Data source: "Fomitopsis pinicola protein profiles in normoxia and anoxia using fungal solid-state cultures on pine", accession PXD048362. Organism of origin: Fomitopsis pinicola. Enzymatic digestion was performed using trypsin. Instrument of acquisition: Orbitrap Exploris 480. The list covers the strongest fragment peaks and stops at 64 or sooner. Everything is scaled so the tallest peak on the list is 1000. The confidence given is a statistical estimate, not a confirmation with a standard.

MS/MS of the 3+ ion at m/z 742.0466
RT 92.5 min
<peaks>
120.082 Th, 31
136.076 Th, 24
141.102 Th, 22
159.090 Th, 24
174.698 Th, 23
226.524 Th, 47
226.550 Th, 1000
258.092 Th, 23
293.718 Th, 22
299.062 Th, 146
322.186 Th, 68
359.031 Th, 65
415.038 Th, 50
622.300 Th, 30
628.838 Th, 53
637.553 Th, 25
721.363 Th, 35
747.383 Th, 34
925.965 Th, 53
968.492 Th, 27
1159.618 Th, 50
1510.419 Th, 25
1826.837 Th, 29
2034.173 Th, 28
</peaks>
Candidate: TAGVQDDPLAPPDLLVNADFR
Assignment confidence: probable
Mods: none
Precursor mass error: +0.4 ppm
Explained intensity: 14%
Precursor neutral mass: 2223.118 Da
Peak assignments: imm F 120.082, y2 322.186, y5 622.300, y11++ 628.838, y6 721.363, y10 1159.618